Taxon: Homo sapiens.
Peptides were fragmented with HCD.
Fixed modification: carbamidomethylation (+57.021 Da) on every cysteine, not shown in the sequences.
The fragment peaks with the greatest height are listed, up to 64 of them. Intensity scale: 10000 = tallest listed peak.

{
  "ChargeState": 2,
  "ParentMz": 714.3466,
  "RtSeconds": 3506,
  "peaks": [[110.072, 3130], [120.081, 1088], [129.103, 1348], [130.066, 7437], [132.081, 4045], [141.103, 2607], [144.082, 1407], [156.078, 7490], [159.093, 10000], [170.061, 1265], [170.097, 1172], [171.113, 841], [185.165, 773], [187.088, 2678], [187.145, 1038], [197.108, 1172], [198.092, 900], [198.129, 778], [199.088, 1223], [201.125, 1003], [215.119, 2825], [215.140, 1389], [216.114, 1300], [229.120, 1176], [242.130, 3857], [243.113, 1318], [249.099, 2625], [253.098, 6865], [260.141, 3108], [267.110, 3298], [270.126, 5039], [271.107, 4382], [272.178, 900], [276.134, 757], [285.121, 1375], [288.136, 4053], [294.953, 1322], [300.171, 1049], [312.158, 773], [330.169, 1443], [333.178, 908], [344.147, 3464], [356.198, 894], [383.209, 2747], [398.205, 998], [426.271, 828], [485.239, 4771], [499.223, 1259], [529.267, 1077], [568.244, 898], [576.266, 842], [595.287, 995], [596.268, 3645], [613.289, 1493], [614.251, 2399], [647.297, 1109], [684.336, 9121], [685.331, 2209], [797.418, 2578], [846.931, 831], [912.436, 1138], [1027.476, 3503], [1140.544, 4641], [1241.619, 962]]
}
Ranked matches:
1) WTIDDIAQSLEH (high)
Chemical formula: C63H94N16O22
Calculated monoisotopic mass: 1426.6729 Da
Error: +4.1 ppm
Share of listed intensity explained: 50%
Observed mass: 1426.679 Da
Stretches of unproven order: A7-Q8
Fragment ions:
110.072	immonium H
156.078	y1+
159.093	immonium W
187.145	internal TI-CO
201.125	internal SL
215.140	internal TI
229.120	internal ID
260.141	a2+
267.110	y2-H2O+
270.126	b2-H2O+
285.121	y2+
288.136	b2+
312.158	internal TID-H2O
330.169	internal TID
344.147	internal IDD
383.209	b3-H2O+
398.205	y3+
485.239	y4+
595.287	y5-H2O+
596.268	y5-NH3+
684.336	y6+
797.418	y7+
1027.476	y9+
1241.619	y11+